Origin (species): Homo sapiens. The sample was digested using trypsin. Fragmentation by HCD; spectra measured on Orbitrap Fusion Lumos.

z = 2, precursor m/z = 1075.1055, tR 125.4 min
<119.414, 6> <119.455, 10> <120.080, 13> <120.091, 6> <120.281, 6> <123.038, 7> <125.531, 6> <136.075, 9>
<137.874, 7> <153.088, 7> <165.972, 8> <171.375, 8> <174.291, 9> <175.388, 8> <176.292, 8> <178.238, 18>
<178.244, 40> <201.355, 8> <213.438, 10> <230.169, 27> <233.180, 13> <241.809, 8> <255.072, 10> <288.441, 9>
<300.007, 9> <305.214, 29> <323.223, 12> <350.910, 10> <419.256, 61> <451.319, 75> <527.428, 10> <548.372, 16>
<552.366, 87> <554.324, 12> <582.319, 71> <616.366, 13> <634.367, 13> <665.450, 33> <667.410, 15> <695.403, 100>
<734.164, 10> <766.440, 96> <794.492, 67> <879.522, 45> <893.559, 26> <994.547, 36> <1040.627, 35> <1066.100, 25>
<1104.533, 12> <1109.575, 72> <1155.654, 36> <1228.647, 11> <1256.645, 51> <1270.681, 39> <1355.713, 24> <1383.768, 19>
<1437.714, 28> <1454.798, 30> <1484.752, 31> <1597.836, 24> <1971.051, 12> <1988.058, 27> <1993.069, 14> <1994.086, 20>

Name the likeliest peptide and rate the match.
[TMTpro]-NYIALDDFVEITK[TMTpro] (0.99)

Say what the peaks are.
imm F 120.080 | imm Y 136.075 | cleaved tag 305.214 | b1 419.256 | y1 451.319 | y2 552.366 | a2 554.324 | b2 582.319 | y3 665.450 | a3 667.410 | b3 695.403 | b4 766.440 | y4 794.492 | b5 879.522 | y5 893.559 | b6 994.547 | y6 1040.627 | prec-H2O++ 1066.100 | b7 1109.575 | y7 1155.654 | a8 1228.647 | b8 1256.645 | y8 1270.681 | b9 1355.713 | y9 1383.768 | y10 1454.798 | b10 1484.752 | b11 1597.836

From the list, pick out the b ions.
b1, b2, b3, b4, b5, b6, b7, b8, b9, b10 and b11.

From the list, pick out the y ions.
y1, y2, y3, y4, y5, y6, y7, y8, y9 and y10.

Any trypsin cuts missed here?
Zero.